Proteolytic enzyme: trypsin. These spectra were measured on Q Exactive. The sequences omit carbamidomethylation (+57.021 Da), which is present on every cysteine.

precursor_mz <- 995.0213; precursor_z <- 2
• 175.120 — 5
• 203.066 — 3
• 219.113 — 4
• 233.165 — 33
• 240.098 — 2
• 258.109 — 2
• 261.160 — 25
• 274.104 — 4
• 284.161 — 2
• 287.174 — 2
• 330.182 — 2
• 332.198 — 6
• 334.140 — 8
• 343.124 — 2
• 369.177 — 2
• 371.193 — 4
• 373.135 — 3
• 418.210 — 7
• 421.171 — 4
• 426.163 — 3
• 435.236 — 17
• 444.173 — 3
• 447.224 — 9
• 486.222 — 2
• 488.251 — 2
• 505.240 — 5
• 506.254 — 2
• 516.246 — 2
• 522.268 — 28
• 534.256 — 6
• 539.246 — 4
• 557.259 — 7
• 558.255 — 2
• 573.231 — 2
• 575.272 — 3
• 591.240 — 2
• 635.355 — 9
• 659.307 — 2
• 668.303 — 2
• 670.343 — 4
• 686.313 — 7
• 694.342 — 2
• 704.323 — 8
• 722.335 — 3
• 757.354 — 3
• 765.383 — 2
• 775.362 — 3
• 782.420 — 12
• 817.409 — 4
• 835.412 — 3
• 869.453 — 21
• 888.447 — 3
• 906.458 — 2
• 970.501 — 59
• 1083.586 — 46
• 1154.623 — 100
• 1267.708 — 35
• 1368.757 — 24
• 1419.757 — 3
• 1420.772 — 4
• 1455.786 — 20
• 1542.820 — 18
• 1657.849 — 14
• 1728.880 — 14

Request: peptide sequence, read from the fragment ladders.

From precursor m/z 995.0213 and charge 2+, the neutral mass comes to 1988.028 Da.

y series from the C-terminal end, starting value H2O + H+ (19.018):
y1 175.120: +156.102 = R
y3 435.236: +260.116 = a gap (could be L/I + M(+15.99), or P + Y, in either order)
y4 522.268: +87.032 = S
y5 635.355: +113.087 = L/I
y6 782.420: +147.065 = F
y7 869.453: +87.033 = S
y8 970.501: +101.048 = T
y9 1083.586: +113.085 = L/I
y10 1154.623: +71.037 = A
y11 1267.708: +113.085 = L/I
y12 1368.757: +101.049 = T
y13 1455.786: +87.029 = S
y14 1542.820: +87.034 = S
y15 1657.849: +115.029 = D
y16 1728.880: +71.031 = A
The last y ion falls 260.16 short of MH+, which corresponds to a gap (could be F + L/I, in either order)

Take a proton (1.007) as the start and read the b series from the N-terminus:
b2 261.160: +260.153 = a gap (could be F + L/I, in either order)
b3 332.198: +71.038 = A
b4 447.224: +115.026 = D
b5 534.256: +87.032 = S
b7 722.335: +188.079 = a gap (could be G + M, or S + T, in either order)
b9 906.458: +184.123 = a gap (could be A + L/I, in either order)

The steps fix [260.153 Da]ADSSTLALTSFLS[260.116 Da]R, where a mass stands for residues that they leave open. Leu and Ile weigh the same, so both are written L.

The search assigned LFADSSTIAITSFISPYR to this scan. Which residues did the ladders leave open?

260.153: LF, 260.152 by calculation
260.116: PY, 260.116 by calculation
Total: 1988.025 Da calculated, 1988.028 Da from the precursor.

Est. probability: 99%
Marked peaks:
y1: 175.120
y3: 435.236
y4: 522.268
y5: 635.355
y6: 782.420
y7: 869.453
y8: 970.501
y9: 1083.586
y10: 1154.623
y11: 1267.708
y12: 1368.757
y13: 1455.786
y14: 1542.820
y15: 1657.849
y16: 1728.880
b2: 261.160
b3: 332.198
b4: 447.224
b5: 534.256
b7: 722.335
b9: 906.458
y3-17: 418.210
y4-17: 505.240
b5-18: 516.246
b7-18: 704.323
b8-18: 817.409
b9-18: 888.447
a2: 233.165
a7: 694.342
int(DS): 203.066
int(FA): 219.113
int(ADS): 274.104
int(FAD): 334.140
int(FADS): 421.171